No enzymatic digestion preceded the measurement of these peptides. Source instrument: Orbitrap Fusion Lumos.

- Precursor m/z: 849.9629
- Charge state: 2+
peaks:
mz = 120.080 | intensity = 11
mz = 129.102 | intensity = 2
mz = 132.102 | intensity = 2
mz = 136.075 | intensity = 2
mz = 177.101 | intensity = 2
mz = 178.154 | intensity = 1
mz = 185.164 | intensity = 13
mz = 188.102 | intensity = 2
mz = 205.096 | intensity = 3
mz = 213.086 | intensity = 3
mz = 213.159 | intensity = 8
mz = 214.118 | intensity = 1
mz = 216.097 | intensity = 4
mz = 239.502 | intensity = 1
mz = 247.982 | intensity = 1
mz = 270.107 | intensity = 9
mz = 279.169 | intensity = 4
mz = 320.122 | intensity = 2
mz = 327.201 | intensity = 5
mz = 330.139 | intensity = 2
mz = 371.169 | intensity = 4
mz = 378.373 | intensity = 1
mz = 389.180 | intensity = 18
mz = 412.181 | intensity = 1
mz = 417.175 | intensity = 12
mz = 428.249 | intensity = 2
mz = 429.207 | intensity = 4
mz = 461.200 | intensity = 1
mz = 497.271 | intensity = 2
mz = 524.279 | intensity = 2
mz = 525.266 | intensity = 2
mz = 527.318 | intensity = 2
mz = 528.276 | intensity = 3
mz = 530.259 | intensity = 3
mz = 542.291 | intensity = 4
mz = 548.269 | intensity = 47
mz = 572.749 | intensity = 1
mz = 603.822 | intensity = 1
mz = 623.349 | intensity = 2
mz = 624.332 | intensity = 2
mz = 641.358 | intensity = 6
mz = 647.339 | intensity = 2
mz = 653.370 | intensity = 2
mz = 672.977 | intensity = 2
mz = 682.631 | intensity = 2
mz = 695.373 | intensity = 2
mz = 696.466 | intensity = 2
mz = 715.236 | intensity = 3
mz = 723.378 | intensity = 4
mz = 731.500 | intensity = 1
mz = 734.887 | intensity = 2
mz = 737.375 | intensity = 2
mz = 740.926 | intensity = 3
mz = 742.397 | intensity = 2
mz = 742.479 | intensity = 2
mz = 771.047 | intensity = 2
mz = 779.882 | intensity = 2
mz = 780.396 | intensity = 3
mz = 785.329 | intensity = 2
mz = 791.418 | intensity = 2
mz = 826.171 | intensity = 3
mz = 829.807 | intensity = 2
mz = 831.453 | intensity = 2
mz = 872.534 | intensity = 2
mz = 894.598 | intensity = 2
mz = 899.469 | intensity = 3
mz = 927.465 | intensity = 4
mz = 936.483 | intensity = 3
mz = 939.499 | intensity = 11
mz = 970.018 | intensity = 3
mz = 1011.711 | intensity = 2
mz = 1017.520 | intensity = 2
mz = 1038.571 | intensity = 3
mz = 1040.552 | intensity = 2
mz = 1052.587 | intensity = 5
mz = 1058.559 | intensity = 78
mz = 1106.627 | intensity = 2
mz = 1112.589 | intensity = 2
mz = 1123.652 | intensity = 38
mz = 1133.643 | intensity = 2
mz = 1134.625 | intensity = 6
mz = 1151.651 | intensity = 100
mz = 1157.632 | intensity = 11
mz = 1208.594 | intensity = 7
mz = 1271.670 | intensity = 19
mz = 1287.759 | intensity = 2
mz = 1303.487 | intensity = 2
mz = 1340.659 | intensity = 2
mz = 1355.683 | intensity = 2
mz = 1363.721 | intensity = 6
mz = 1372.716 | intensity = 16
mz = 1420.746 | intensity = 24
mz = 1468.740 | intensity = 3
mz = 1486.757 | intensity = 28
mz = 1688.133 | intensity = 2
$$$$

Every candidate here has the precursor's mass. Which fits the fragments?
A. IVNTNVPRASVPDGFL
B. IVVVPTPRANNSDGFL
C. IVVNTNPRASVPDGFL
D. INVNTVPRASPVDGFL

The peptide is IVNTNVPRASVPDGFL (A).

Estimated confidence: almost certain
Annotated peaks: immonium F 120.080; y1 132.102; int(GF-28) 177.101; a2 185.164; int(NT-28) 188.102; int(GF) 205.096; int(PD) 213.086; b2 213.159; int(VN) 214.118; int(NT) 216.097; int(PDG) 270.107; y2 279.169; int(DGF) 320.122; b3 327.201; int(NTN) 330.139; int(PDGF) 417.175; b4 428.249; int(VNTN) 429.207; b5-18 524.279; b5-17 525.266; y5-18 530.259; b5 542.291; y5 548.269; b6-18 623.349; b6-17 624.332; b6 641.358; y6 647.339; y10-18 1040.552; b10 1052.587; y10 1058.559; a11 1123.652; b11-18 1133.643; b11-17 1134.625; b11 1151.651; y11 1157.632; y12 1271.670; y13-17 1355.683; b13 1363.721; y13 1372.716; b14 1420.746; y14-18 1468.740; y14 1486.757